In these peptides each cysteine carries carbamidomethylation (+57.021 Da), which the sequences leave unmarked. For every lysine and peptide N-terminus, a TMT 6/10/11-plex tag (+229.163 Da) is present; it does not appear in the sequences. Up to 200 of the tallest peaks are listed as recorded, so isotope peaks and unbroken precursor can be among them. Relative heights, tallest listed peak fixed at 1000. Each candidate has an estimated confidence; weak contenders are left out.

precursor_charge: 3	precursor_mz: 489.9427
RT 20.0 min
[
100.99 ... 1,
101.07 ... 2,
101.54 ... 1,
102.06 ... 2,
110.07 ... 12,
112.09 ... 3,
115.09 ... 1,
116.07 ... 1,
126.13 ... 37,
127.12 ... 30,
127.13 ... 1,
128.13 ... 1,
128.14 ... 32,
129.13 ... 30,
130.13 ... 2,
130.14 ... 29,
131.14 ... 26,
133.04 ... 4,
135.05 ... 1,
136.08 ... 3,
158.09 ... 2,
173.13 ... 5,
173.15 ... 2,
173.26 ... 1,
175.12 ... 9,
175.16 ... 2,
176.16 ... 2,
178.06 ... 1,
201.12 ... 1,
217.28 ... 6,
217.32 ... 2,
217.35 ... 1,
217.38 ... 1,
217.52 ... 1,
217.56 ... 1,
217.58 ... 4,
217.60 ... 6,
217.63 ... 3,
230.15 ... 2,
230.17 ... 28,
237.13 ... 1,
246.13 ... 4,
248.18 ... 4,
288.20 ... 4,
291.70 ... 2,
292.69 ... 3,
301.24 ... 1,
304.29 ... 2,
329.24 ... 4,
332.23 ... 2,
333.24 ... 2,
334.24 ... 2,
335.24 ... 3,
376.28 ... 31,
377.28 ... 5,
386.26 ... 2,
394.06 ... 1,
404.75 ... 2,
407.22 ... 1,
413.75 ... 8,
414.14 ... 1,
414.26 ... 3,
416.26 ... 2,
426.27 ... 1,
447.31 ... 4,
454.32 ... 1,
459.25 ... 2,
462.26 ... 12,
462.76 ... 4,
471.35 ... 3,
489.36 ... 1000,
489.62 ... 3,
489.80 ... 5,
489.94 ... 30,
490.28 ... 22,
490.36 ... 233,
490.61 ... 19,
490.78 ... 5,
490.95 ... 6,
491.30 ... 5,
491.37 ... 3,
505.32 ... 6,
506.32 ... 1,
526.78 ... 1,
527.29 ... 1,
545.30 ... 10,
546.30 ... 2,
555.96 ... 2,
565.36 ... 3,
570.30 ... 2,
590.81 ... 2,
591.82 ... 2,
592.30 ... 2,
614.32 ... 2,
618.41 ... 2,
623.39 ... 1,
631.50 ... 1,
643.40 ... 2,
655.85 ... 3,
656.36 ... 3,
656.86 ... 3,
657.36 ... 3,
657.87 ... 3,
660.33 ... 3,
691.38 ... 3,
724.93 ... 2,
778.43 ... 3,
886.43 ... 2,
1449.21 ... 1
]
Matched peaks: 175.12: y1 | 288.20: y2 | 416.26: y3 | 545.30: y4 | 660.33: y5 | 886.43: y7 | 570.30: y9^2 | 329.24: b1 | 291.70: b3^2 | 404.75: b5^2 | 462.26: b6^2 | 526.78: b7^2 | 590.81: b8^2 | 158.09: y1-NH3 | 527.29: y4-H2O | 565.36: b3-NH3 | 301.24: a1 | 489.94: p^3 | 101.07: immonium Q | 102.06: immonium E | 112.09: immonium R-NH3 | 230.17: whole tag | 126.13: reporter | 127.12: reporter | 127.13: reporter | 128.13: reporter | 128.14: reporter | 129.13: reporter | 130.13: reporter | 130.14: reporter | 131.14: reporter | 462.76: b6^2+i | 546.30: y4+i
Interpretation: VPRPEN[+0.9840]EQLR
Confidence: very strong
Other contenders: nothing close
Chemical formula: C60[13C]4H107N18[15N]O20; Mass error: +1.3 ppm; Explained intensity: 18%; Bonds covered: 7 of 9; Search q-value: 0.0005; Observed mass: 1466.806 Da; Order taken from the database: P2-R3, P4-E5

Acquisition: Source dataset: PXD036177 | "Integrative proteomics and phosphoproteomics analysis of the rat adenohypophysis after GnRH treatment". The sample is from Rattus norvegicus. Conditions of this sample: material: adenohypophysis; multiplexed conditions: negative control and GnRH (gonadorelin) treated. The proteins were cleaved with trypsin. MS2 spectra: HCD, acquired on Q Exactive HF.